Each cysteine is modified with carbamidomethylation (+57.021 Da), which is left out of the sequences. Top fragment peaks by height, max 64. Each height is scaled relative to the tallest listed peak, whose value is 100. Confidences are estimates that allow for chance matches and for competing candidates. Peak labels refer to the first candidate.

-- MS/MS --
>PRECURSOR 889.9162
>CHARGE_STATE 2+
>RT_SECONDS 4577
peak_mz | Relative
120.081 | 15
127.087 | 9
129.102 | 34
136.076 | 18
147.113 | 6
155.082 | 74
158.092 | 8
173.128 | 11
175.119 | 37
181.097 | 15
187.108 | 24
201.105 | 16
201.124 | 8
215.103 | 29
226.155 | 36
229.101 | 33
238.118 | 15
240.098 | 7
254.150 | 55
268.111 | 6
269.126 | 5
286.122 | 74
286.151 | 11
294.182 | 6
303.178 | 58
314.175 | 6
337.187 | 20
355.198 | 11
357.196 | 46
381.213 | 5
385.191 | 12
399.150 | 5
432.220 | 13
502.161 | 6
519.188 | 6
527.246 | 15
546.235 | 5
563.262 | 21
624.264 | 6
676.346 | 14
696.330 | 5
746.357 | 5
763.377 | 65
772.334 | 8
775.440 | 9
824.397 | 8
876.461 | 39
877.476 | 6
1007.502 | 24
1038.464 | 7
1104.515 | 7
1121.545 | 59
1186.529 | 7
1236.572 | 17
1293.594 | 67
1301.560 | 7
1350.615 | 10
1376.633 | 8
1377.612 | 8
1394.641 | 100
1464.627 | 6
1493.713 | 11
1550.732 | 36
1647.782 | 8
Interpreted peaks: y1 +R = 175.119 | y2 +Q = 303.178 | y3 +E = 432.220 | y4 +M = 563.262 | y5 +L = 676.346 | y6 +S = 763.377 | y7 +I = 876.461 | y8 +M = 1007.502 | y9 +N = 1121.545 | y10 +D = 1236.572 | y11 +G = 1293.594 | y12 +T = 1394.641 | y13 +V = 1493.713 | y14 +G = 1550.732 | y15 +P = 1647.782 | y15(2+) = 824.397 | b2 +MP = 229.101 | b3 +G = 286.122 | b4 +V = 385.191 | b8 = 772.334 | y1-NH3 = 158.092 | y2-NH3 = 286.151 | y4-NH3 = 546.235 | y6-NH3 = 746.357 | y9-NH3 = 1104.515 | y12-H2O = 1376.633 | y12-NH3 = 1377.612 | b3-H2O = 268.111 | a2 = 201.105 | a4 = 357.196 | int. PG-CO = 127.087 | int. PG = 155.082 | int. VT-CO = 173.128 | int. VT = 201.124 | int. PGV = 254.150 | int. PGVT = 355.198 | int. PGVTGD = 527.246
Peptide call: MPGVTGDNMISLMEQR, probability 99%
Molecular formula: C72H123N21O25S3
Precursor mass error: +1.0 ppm
Intensity explained: 76%
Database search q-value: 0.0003

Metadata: Sampled organism(s): Treponema denticola ATCC 35405. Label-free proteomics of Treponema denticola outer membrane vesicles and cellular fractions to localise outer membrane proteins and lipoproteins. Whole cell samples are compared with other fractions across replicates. Sample details: strain: ATCC 35405. Enzyme used for proteolysis: trypsin. The mass spectrometer used was Q Exactive, with HCD as the fragmentation method.